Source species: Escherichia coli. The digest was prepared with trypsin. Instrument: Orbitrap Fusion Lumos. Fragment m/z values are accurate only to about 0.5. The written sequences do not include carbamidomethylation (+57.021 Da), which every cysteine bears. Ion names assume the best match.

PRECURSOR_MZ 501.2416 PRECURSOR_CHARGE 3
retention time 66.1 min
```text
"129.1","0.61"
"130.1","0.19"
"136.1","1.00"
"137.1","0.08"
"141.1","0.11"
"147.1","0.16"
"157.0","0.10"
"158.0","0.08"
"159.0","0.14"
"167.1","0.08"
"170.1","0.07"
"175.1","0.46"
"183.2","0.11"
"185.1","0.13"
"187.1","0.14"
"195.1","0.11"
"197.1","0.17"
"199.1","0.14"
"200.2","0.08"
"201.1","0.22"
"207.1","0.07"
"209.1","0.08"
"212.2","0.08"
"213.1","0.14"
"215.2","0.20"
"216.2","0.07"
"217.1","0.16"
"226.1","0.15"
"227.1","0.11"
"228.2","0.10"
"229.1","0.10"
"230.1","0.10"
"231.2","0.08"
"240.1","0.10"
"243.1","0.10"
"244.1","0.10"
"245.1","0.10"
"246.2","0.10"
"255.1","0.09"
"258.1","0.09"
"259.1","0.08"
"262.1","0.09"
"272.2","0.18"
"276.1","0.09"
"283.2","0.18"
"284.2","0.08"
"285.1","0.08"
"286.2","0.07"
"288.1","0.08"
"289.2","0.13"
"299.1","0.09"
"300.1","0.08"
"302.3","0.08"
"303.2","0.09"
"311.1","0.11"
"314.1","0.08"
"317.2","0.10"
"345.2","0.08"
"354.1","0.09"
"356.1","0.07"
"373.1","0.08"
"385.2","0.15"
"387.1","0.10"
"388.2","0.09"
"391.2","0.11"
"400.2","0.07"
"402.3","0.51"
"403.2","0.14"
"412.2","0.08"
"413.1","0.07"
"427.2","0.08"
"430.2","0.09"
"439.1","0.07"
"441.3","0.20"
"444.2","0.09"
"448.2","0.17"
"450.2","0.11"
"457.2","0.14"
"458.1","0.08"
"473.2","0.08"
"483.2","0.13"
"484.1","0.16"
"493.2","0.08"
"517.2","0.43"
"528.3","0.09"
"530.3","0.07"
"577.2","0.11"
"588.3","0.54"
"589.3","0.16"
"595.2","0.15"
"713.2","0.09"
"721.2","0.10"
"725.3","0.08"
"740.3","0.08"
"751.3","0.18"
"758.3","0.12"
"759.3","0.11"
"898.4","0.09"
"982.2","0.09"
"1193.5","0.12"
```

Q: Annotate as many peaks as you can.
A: {"y1 +R": 175.1, "y2 +N": 289.2, "y3 +L": 402.3, "y4 +D": 517.2, "y5 +A": 588.3, "y7 +FY": 898.4, "y7^2": 450.2, "b8^2": 493.2, "y3-NH3": 385.2, "b3-H2O": 356.1, "b4-H2O": 457.2, "y6 or b6": 751.3, "imm. Y": 136.1, "y3 isotope": 403.2, "y5 isotope": 589.3}

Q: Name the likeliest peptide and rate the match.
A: MNKTEFYADLNR
Posterior probability: 0.99

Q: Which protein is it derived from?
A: Free methionine-R-sulfoxide reductase (msrC, P76270), residues 1 to 12.

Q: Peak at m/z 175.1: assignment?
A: The signal at m/z 175.1 is annotated y1: the last residue (R), charge 1+.

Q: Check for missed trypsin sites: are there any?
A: 1 in total, after K3.